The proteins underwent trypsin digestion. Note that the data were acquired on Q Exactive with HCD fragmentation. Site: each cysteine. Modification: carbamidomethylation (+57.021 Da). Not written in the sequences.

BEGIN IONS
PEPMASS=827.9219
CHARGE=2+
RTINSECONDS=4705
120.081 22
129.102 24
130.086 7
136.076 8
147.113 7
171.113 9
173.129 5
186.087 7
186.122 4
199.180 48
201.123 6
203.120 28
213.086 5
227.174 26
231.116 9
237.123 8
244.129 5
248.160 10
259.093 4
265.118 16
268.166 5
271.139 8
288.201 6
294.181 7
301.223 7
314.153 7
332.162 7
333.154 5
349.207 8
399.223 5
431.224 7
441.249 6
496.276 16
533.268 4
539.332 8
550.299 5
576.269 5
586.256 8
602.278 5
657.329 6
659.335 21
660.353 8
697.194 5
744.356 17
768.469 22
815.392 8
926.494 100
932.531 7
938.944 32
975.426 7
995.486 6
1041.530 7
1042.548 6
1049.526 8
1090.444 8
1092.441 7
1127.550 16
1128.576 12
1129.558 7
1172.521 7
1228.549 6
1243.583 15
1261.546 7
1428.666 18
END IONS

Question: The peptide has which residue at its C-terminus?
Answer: K, lysine.

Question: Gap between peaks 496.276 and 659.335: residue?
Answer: Taking the difference yields 163.059, in agreement with tyrosine (Y), residue mass 163.063.

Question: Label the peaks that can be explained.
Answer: {"120.081": "imm F", "129.102": "y(1)-H2O", "130.086": "y(1)-NH3", "136.076": "imm Y", "147.113": "y(1)", "171.113": "internal LG", "186.087": "internal GQ", "199.180": "a(2)", "213.086": "internal DP", "227.174": "b(2)", "248.160": "y(2)", "268.166": "internal PGL", "349.207": "y(3)", "496.276": "y(4)", "659.335": "y(5)", "926.494": "y(8)", "1041.530": "y(9)", "1243.583": "y(11)", "1428.666": "y(13)"}

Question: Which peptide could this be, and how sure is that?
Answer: LLGQDSDPGLYFTTK, probability 99%

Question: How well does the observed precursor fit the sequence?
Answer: The m/z calculates to 827.9198, so the error is +2.6 ppm.

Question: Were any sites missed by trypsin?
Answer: It has none.

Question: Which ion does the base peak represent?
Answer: The ion observed at m/z 926.494 is y(8). It represents the last 8 residues (PGLYFTTK), charge 1+.